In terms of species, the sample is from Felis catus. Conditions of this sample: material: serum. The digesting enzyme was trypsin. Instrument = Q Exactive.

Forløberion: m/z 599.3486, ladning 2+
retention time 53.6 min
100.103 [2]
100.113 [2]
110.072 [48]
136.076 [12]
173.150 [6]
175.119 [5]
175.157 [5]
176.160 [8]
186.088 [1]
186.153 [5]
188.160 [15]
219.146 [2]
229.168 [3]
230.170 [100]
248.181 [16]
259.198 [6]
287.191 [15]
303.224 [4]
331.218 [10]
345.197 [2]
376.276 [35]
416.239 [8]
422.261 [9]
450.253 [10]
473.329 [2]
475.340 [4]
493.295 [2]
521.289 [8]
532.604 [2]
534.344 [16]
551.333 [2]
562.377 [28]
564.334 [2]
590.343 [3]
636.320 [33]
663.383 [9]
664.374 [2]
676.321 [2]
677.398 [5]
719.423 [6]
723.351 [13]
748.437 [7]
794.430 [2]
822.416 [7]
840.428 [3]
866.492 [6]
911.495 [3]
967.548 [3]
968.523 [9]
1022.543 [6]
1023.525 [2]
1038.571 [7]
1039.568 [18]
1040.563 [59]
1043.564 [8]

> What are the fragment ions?
  376.276 y(1) +K(+229.16)
  475.340 y(2) +V
  562.377 y(3) +S
  677.398 y(4) +D
  748.437 y(5) +A
  911.495 y(6) +Y
  287.191 b(1) +(+229.16)-G
  450.253 b(2) +Y
  521.289 b(3) +A
  636.320 b(4) +D
  723.351 b(5) +S
  822.416 b(6) +V
  259.198 a(1)
  422.261 a(2)
  493.295 a(3)
  590.343 parent-H2O++
  136.076 Imm-Y
  230.170 cleaved tag

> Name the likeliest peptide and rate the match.
(+229.16)-GYADSVK(+229.16)
Match probability: 99%